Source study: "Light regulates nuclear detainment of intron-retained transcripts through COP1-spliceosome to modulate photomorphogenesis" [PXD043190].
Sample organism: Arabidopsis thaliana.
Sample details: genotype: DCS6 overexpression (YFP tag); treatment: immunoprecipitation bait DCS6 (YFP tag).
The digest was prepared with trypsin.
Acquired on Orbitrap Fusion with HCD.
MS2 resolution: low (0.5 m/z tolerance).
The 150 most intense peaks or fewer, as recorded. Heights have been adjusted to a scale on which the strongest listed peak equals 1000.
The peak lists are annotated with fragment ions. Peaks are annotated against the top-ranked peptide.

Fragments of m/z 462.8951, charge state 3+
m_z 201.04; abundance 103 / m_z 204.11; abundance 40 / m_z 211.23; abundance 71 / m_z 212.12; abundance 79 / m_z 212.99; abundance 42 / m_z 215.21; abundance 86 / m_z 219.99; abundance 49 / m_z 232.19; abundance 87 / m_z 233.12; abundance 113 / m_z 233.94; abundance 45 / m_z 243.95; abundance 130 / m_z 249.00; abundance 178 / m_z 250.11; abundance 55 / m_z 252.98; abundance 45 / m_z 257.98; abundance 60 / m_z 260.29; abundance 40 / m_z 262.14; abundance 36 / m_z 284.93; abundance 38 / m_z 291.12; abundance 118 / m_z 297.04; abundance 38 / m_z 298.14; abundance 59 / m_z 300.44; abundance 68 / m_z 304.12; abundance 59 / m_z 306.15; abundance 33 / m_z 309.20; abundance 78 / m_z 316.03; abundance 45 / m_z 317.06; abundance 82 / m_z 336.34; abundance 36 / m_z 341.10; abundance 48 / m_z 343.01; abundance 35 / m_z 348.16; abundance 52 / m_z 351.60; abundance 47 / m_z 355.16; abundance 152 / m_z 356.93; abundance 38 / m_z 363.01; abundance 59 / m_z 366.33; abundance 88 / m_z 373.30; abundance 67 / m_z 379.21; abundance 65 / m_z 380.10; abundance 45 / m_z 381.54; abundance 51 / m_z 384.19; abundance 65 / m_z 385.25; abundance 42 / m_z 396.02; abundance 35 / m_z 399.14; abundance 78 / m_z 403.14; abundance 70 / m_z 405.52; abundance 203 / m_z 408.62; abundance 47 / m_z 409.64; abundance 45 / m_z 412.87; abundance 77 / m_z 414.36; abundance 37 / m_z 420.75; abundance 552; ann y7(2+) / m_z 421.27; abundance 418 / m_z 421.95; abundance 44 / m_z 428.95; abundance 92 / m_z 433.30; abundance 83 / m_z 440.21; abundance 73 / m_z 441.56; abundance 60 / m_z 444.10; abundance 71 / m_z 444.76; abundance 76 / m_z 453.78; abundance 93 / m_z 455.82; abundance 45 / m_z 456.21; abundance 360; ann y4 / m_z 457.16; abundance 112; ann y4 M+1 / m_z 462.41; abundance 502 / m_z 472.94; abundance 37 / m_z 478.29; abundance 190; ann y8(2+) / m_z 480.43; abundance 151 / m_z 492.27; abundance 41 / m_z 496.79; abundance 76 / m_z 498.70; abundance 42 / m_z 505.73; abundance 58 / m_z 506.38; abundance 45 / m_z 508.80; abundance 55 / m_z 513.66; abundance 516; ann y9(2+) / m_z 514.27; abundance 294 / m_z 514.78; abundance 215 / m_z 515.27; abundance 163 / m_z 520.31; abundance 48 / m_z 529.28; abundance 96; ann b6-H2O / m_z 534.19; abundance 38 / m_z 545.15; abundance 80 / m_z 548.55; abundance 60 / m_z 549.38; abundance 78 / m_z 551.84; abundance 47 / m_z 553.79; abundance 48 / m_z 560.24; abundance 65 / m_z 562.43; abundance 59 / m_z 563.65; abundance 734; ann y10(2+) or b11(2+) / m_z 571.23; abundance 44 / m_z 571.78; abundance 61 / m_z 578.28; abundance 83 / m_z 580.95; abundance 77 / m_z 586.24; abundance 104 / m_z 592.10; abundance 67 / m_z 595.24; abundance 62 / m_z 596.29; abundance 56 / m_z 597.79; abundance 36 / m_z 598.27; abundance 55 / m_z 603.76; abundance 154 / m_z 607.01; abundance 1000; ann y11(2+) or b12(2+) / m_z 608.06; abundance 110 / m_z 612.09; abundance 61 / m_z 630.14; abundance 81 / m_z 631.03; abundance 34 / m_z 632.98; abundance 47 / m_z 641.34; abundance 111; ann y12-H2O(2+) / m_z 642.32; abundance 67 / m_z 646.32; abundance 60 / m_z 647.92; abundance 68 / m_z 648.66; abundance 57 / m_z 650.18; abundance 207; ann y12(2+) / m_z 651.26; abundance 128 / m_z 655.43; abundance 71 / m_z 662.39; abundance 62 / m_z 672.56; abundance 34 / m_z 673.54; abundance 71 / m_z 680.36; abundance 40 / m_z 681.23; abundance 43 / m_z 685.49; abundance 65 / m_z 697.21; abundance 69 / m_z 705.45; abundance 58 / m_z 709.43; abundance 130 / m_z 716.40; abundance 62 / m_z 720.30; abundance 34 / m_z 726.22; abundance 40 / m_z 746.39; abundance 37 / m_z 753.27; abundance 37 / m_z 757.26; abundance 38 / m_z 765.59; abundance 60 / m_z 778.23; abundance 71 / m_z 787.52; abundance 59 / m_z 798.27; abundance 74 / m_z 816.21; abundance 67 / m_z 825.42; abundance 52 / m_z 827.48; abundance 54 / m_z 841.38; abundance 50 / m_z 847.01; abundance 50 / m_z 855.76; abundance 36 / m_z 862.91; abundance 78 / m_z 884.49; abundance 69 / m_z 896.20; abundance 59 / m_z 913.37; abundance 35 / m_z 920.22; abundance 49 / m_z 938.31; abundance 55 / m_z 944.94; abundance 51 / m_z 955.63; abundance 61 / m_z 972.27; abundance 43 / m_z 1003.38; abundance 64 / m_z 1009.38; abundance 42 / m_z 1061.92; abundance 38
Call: SSSVADNNRPPSR, probability 0.99
Molecular formula: C54H91N21O22
Explained intensity: 27%
Bonds covered: 5 of 12
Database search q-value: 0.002
Residues whose order the peaks leave open: S2-V4, N7-R9, P10-R13